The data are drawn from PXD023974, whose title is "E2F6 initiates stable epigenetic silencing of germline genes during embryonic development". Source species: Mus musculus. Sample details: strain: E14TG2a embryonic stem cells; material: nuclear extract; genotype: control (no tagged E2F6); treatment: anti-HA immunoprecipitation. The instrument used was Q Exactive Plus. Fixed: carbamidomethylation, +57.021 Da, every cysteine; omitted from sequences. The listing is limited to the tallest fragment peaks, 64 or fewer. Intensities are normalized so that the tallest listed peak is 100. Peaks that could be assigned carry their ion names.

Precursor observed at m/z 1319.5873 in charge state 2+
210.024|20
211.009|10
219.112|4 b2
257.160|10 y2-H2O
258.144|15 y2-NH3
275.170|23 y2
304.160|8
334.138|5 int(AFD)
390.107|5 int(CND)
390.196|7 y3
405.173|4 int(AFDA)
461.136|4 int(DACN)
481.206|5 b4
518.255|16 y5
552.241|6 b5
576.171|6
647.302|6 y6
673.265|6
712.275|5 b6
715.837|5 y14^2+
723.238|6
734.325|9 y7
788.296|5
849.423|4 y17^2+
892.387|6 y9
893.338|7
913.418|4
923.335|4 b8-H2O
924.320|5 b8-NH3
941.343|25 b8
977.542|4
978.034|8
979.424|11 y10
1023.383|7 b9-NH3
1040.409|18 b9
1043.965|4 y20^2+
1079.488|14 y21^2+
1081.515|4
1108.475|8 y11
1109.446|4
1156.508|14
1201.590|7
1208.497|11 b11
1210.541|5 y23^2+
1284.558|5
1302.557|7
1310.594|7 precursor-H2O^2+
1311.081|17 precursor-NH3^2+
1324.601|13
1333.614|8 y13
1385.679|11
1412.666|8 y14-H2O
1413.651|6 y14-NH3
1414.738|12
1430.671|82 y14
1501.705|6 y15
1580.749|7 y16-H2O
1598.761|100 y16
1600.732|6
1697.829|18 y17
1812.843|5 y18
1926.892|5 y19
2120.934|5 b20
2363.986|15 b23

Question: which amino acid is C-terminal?
K = lysine.

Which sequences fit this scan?
* FAFDACNDVPAPPKESSASEGADQK, 0.99